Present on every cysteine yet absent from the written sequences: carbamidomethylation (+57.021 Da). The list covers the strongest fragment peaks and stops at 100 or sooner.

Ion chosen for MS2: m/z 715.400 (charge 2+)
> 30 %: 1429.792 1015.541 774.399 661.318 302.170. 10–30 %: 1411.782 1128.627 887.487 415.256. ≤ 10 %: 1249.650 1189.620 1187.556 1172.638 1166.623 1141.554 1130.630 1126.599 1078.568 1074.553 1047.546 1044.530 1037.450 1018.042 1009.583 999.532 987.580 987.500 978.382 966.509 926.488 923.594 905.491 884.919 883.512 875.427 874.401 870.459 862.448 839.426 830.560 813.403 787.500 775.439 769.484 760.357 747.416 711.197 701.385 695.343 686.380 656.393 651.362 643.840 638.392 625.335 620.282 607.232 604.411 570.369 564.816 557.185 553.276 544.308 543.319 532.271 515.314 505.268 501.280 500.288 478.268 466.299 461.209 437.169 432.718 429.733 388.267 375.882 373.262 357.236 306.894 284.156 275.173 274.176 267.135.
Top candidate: SK(hib)LQLLEDLER (highly likely)
Modified residues: hydroxyisobutyrylation on K2
Molecular formula: C62H108N16O22
Explained intensity: 65%
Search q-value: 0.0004
Protein: Laminin subunit beta-1 (Lamb1, P02469)
Residues: 1735-1745
Taxon: Mus musculus
Precursor neutral mass: 1428.785 Da
Termini: one end was not made by the enzyme
Fragment matches:
532.271 y4
661.318 y5
774.399 y6
887.487 y7
1015.541 y8
1128.627 y9
564.816 y9^2+
302.170 b2
415.256 b3
543.319 b4
656.393 b5
769.484 b6
870.459 y7-NH3
284.156 b2-H2O
638.392 b5-H2O
274.176 a2
1429.792 precursor

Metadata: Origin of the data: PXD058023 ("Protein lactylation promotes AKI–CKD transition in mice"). organism=Mus musculus. Conditions of this sample: material: kidney. The digestion used trypsin. Mass spectrometer used: timsTOF Pro. Multiply charged fragments may be listed at their singly charged m/z, since the data were charge-deconvoluted.